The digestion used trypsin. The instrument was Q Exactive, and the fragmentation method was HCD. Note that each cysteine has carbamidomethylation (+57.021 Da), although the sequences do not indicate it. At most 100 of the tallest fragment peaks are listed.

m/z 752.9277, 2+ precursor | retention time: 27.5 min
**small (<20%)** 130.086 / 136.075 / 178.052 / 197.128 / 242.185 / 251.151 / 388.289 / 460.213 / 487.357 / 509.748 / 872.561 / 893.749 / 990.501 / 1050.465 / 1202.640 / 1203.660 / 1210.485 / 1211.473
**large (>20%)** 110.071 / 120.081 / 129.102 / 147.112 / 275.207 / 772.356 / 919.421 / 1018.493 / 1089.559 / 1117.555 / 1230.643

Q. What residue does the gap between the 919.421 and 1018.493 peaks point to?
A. They sit 99.072 apart, and that matches valine (V) (residue mass 99.068).

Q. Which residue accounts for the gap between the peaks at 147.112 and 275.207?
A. Peak-to-peak difference 128.095; matches lysine (K), residue mass 128.095.

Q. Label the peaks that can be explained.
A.
- y1, 147.11
- y2, 275.21
- y3, 388.29
- y4, 487.36
- b7, 772.36
- b8, 919.42
- b8^2, 460.21
- b9, 1018.49
- b9^2, 509.75
- b10, 1117.56
- b11, 1230.64
- y1-H2O, 129.10
- y1-NH3, 130.09
- a9, 990.50
- a10, 1089.56
- a11, 1202.64
- int LK, 242.19
- immonium F, 120.08

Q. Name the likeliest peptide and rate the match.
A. RTAAENEFVVLKK
Conf.: high
Next best: none

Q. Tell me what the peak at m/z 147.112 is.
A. m/z 147.112: y1, the last residue (K), charge 1+.

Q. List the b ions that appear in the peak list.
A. b7, b8, b9, b10 and b11.